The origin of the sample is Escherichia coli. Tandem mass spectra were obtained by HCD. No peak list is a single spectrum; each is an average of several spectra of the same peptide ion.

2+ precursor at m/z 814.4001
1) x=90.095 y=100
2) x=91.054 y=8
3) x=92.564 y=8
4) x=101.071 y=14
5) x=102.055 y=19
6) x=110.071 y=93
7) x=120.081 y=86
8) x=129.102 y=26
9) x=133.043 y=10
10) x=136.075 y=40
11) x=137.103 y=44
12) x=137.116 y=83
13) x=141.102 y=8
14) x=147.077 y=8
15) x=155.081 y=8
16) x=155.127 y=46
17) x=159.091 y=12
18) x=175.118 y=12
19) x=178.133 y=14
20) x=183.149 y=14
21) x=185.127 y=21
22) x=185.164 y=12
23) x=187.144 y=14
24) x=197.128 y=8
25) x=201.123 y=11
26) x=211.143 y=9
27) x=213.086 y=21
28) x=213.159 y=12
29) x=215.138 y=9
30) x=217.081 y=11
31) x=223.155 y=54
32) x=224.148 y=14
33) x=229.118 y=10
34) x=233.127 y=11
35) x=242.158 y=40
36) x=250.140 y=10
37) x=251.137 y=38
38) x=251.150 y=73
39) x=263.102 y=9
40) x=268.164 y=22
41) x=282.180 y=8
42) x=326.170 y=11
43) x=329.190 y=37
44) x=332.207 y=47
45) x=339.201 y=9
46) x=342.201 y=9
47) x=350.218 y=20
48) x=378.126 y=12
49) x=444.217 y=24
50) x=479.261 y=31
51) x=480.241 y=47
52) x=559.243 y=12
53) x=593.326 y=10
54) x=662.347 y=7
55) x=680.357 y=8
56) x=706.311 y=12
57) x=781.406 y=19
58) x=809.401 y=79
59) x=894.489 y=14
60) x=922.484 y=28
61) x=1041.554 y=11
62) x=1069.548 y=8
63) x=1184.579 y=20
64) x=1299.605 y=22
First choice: TR(+10.01)PDLSEIFDDSSK(+8.01)
Match probability: 0.99
Also possible: -
PTMs: a heavy SILAC label on R2 and a heavy SILAC label on K14
Chemical formula: C56[13C]12H108N12[15N]6O27
Theoretical neutral mass: 1626.7856 Da
Residues whose order the peaks leave open: T1-R2, P3-D4
Identified fragments: imm. E = 102.055; imm. F = 120.081; y1-H2O+ = 137.116; y1+ = 155.127; y2-H2O+ = 224.148; y2+ = 242.158; b2-NH3+ = 251.137; b2+ = 268.164; int(PDL) = 326.170; y3+ = 329.190; int(FDD) = 378.126; y4+ = 444.217; b4+ = 480.241; y5+ = 559.243; b5+ = 593.326; b6-H2O+ = 662.347; b6+ = 680.357; y6+ = 706.311; a7+ = 781.406; b7+ = 809.401; a8+ = 894.489; b8+ = 922.484; a9+ = 1041.554; b9+ = 1069.548; b10+ = 1184.579; b11+ = 1299.605